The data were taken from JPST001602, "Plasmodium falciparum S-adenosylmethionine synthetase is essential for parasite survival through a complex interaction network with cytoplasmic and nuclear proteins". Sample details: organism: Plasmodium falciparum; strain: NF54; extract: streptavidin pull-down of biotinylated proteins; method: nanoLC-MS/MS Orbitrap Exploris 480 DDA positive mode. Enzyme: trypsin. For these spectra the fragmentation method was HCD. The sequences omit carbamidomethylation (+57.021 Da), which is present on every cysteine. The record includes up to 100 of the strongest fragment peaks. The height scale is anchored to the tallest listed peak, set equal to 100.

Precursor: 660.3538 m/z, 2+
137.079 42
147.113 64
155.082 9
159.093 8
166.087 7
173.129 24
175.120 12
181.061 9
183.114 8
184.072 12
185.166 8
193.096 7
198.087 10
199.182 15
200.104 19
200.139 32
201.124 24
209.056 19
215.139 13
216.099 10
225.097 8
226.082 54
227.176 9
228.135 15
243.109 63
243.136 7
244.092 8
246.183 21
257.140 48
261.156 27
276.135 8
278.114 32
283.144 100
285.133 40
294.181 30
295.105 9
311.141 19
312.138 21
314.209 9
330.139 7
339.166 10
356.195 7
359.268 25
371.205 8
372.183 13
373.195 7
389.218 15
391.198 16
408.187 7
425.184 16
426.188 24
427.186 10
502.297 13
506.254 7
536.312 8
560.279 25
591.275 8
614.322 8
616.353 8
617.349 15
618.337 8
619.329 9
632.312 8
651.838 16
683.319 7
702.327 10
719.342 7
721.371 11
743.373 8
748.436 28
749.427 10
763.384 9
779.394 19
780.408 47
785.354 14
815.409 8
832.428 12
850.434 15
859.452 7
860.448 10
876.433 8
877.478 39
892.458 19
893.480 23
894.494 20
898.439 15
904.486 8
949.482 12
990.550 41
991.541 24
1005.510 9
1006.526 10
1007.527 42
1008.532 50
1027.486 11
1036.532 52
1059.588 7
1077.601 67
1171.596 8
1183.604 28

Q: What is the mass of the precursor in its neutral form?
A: It comes to 1318.693 Da, via (m/z − 1.00728) × 2.

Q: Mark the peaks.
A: 147.11 = y1 +K; 246.18 = y2 +V; 359.27 = y3 +I; 748.44 = y6 +NFQ; 877.48 = y7 +E; 990.55 = y8 +L; 1077.60 = y9 +S; 243.11 = b2 +NQ; 330.14 = b3 +S; 859.45 = y7-H2O; 860.45 = y7-NH3; 1059.59 = y9-H2O; 225.10 = b2-H2O; 226.08 = b2-NH3; 651.84 = precursor-NH3 2+; 389.22 = int(FQI)

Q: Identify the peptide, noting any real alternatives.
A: NQSLENFQIVK
Assignment confidence: very high
Alternative assignments: nothing close
Probable co-eluting peptide: HFSVEGQLEFK, charge 2, m/z 660.83; its peaks: 285.13 = b2; 294.18 = y2; 536.31 = y4; 785.35 = b7; 850.43 = y7; 898.44 = b8; 1027.49 = b9; 1036.53 = y9; 1183.60 = y10